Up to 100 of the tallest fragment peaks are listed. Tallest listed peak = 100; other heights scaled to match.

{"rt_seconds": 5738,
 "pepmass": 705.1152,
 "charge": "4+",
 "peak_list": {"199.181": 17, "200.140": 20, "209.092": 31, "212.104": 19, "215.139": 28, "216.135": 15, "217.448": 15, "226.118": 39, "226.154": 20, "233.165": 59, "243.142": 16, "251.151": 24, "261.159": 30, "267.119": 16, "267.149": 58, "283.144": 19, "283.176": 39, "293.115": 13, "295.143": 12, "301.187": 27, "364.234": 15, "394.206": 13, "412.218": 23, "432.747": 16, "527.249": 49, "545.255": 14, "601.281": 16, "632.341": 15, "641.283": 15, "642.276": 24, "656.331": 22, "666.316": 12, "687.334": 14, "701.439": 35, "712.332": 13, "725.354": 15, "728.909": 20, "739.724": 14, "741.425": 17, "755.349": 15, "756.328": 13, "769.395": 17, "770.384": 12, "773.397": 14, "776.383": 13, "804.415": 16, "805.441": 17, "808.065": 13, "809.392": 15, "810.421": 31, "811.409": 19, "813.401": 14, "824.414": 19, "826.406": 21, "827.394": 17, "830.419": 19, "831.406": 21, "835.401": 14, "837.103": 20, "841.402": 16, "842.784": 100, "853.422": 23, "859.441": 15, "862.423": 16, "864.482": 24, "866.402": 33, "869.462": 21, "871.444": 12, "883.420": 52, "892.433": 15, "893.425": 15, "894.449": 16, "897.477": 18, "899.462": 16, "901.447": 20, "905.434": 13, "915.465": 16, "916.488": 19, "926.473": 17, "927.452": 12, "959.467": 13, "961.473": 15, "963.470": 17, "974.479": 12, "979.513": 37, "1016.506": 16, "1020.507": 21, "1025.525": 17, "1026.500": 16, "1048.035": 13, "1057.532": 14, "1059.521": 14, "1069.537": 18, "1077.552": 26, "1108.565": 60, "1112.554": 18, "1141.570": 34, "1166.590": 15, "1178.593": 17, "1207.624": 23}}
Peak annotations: 701.44 (y6); 864.48 (y7); 432.75 (y7(2+)); 979.51 (y8); 1108.57 (y9); 1207.62 (y10); 1048.04 (y17(2+)); 1112.55 (y18(2+)); 261.16 (b2); 200.14 (y3-NH3(2+)); 233.17 (a2)
Proposed peptide: LFTTMELMRWSTLVEDYGVELRK
How sure: 90%
Theoretical neutral mass: 2816.4241 Da; Precursor error: +2.7 ppm; Share of listed intensity explained: 16%; Source protein: 26S proteasome non-ATPase regulatory subunit 12 (Psmd12, Q9D8W5); Species: Mus musculus; Measured neutral mass: 2816.432 Da; Order not fixed by the main ion series: L1-F2, T3-M5, L7-L13, G18-K23

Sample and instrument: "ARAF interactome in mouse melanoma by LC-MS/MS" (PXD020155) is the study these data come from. Sample species: Mus musculus. Recorded for this sample: strain: NRAS-mutated mouse melanoma cells; material: cultured melanoma cells; medium: HAM F-12 with 10% fetal bovine serum; extract: anti-ARAF immunoprecipitation, on-bead tryptic digest. Protein digestion was performed with trypsin. The instrument in this experiment was Q Exactive HF-X; ions were fragmented by HCD.